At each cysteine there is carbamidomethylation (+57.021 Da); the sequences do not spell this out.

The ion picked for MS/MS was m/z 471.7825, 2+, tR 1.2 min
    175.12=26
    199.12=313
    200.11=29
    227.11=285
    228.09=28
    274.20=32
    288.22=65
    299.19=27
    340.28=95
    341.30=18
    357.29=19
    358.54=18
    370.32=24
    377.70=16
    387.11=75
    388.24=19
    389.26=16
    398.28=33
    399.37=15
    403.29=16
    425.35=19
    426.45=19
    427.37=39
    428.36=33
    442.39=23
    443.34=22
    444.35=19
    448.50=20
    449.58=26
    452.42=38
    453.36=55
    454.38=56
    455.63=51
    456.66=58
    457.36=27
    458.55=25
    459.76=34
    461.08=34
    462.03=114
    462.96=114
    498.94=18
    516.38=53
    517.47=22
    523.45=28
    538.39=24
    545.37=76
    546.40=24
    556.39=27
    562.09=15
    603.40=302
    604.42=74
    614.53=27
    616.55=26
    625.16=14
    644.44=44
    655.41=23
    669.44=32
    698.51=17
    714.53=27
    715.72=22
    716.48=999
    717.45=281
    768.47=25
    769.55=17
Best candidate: [Delta:H(2)C(2)]-SILSELVR
Match confidence: more likely than not
Peak annotations: y1 175.12, a2 199.12, b2 227.11, y2 274.20, b3 340.28, y3-NH3 370.32, b4 427.37, p-H2O++ 462.96, y4 516.38, y4 isotope 517.47, b5-H2O 538.39, b5 556.39, y5 603.40, y5 isotope 604.42, b6 669.44, y6 716.48, y6 isotope 717.45, b7 768.47

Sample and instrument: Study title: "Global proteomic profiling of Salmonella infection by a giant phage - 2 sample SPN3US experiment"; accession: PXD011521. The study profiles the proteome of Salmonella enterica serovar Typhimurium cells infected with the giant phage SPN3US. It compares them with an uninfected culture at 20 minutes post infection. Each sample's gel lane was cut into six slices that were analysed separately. The peptides come from proteins digested with trypsin. What were the spectra measured on? LTQ Orbitrap Velos. Fragment m/z values are accurate only to about 0.5.